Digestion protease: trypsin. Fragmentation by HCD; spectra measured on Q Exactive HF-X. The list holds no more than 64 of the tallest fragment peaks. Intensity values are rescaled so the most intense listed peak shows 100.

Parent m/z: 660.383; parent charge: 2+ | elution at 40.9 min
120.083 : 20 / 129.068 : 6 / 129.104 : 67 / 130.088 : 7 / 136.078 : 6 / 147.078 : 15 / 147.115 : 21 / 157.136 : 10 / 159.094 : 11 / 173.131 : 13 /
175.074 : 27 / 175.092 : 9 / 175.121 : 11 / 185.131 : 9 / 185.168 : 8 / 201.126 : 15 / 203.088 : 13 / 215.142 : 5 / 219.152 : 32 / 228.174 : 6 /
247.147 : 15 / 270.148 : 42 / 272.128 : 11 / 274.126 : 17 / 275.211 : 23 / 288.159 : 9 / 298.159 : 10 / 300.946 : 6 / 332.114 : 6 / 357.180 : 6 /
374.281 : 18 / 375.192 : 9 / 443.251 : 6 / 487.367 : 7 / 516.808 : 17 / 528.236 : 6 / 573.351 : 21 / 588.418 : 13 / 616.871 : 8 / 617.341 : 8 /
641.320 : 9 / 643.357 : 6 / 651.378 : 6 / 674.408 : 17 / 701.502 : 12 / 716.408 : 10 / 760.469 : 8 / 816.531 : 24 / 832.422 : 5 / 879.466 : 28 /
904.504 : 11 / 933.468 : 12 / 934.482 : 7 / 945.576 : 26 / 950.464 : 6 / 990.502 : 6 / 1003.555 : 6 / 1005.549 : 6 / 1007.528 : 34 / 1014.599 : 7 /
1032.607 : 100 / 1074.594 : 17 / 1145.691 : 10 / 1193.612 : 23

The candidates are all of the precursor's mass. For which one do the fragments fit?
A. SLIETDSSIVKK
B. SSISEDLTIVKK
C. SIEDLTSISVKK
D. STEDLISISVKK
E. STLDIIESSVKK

B.

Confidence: 0.99
Fragment ions: y(1)-H2O+ (129.104) | y(1)-NH3+ (130.088) | a(2)+ (147.078) | y(1)+ (147.115) | internal-SI-CO (173.131) | b(2)+ (175.074) | internal-SI (201.126) | internal-LT (215.142) | internal-VK (228.174) | b(3)-H2O+ (270.148) | y(2)+ (275.211) | b(3)+ (288.159) | internal-SED (332.114) | b(4)-H2O+ (357.180) | y(3)+ (374.281) | b(4)+ (375.192) | y(4)+ (487.367) | y(9)++ (516.808) | y(10)++ (573.351) | y(5)+ (588.418) | y(11)++ (616.871) | precursor-H2O++ (651.378) | y(6)+ (701.502) | y(7)+ (816.531) | y(8)+ (945.576) | y(9)-H2O+ (1014.599) | y(9)+ (1032.607) | y(10)+ (1145.691)
Apparently also in the isolation window: KWQYVEEIAR (2+), giving y(1)+ (175.121) | y(6)+ (716.408) | y(7)+ (879.466) | y(8)+ (1007.528) | y(9)+ (1193.612)